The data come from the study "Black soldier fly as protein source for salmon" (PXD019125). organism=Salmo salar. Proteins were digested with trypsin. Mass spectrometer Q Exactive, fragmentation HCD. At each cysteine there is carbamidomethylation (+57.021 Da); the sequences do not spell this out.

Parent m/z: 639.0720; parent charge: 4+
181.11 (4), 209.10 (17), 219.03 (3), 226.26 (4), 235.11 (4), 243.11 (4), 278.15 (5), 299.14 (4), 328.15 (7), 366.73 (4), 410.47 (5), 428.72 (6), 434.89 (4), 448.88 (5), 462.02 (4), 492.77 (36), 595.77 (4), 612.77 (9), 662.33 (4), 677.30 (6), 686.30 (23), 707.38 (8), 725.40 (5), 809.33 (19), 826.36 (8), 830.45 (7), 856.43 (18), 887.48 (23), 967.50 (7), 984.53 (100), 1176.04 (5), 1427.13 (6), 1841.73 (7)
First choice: HAHGDQYKATDFVVPGPGRLEMK (confidence 90%)
Chemical formula: C113H173N33O33S
Bond coverage: 8 of 22
Order not fixed by the main ion series: H1-A2, H3-Y7, K8-D11, P17-E21, M22-K23
Annotated peaks: y9 984.53, y9++ 492.77, y8 887.48, b12++ 686.30, b7 809.33, b2 209.10, b11++ 612.77, b3-H2O 328.15, y7 830.45, y9-NH3 967.50, b12-H2O++ 677.30, y2 278.15, a2 181.11